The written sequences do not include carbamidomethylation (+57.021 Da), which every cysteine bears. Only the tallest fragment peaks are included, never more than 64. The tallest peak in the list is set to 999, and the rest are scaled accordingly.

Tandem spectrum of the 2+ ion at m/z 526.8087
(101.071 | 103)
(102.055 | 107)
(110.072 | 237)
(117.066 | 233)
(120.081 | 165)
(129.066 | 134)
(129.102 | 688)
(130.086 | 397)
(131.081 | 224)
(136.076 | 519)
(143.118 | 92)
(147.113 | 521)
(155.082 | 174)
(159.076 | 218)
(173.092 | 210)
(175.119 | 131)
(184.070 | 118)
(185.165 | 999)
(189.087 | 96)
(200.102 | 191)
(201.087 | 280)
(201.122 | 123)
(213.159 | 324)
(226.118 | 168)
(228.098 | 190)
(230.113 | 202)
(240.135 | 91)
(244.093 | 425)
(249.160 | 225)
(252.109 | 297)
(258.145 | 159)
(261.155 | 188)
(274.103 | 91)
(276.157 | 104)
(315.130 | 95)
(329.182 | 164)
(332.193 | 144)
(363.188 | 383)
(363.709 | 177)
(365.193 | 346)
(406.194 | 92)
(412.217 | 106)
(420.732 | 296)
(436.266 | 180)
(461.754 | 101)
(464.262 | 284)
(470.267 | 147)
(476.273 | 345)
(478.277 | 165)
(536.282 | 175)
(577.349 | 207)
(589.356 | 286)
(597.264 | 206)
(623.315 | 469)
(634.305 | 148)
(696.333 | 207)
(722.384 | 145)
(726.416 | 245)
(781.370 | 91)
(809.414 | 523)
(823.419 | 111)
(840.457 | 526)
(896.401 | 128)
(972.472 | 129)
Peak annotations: 147.113 -> y1; 276.157 -> y2; 363.188 -> y3; 476.273 -> y4; 589.356 -> y5; 726.416 -> y6; 363.709 -> y6++; 840.457 -> y7; 420.732 -> y7++; 470.267 -> y8++; 213.159 -> b2; 464.262 -> b4; 577.349 -> b5; 129.102 -> y1-H2O; 130.086 -> y1-NH3; 258.145 -> y2-H2O; 412.217 -> y7-NH3++; 461.754 -> y8-NH3++; 185.165 -> a2; 436.266 -> a4; 365.193 -> int(NHI); 478.277 -> int(NHII); 102.055 -> immonium E; 110.072 -> immonium H
Shortlist: {"LVNHIISEK": 0.99}
Formula: C47H81N13O14 | Precursor mass error: +0.2 ppm | Share of listed intensity explained: 49% | Bonds covered: 8 of 8

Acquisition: Protease: trypsin. For these measurements the instrument was Q Exactive.